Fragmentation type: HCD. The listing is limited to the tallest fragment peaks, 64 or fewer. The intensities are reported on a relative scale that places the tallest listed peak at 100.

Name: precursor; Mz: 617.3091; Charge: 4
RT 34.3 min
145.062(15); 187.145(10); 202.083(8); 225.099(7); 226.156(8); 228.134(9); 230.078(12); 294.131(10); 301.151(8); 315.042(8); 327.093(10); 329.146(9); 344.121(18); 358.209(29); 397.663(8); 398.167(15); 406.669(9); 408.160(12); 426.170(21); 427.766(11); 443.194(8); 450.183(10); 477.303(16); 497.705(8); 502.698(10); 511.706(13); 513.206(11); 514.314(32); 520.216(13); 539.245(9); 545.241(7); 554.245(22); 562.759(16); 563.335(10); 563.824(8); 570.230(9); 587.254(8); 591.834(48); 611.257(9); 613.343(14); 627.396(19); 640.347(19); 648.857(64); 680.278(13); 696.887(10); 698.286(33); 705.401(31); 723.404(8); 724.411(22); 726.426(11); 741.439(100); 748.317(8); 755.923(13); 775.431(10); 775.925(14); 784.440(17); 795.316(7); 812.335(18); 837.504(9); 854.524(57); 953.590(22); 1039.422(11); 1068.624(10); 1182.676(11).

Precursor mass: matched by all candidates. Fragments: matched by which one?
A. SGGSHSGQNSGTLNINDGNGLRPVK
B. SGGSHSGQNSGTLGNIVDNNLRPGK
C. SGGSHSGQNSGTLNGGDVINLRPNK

Answer: C

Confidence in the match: 99%
Fragment matches: 145.062 [b2], 202.083 [b3], 225.099 [internal-SH], 228.134 [internal-LN], 230.078 [internal-GGD], 329.146 [internal-GGDV], 344.121 [internal-NGGD], 358.209 [y3], 397.663 [b9-H2O^2+], 406.669 [b9^2+], 408.160 [b5-H2O], 426.170 [b5], 427.766 [y7^2+], 450.183 [b10^2+], 477.303 [y8^2+], 513.206 [b6], 514.314 [y4], 520.216 [b12-H2O^2+], 570.230 [b7], 591.834 [y11^2+], 627.396 [y5], 640.347 [y12-NH3^2+], 648.857 [y12^2+], 680.278 [b8-H2O], 696.887 [y13-NH3^2+], 698.286 [b8], 705.401 [y13^2+], 724.411 [y6-NH3], 741.439 [y6], 748.317 [b17-H2O^2+], 755.923 [y14^2+], 775.431 [y15-H2O^2+], 775.925 [y15-NH3^2+], 784.440 [y15^2+], 795.316 [b9-NH3], 812.335 [b9], 837.504 [y7-NH3], 854.524 [y7], 953.590 [y8], 1039.422 [b12-H2O], 1068.624 [y9], 1182.676 [y11]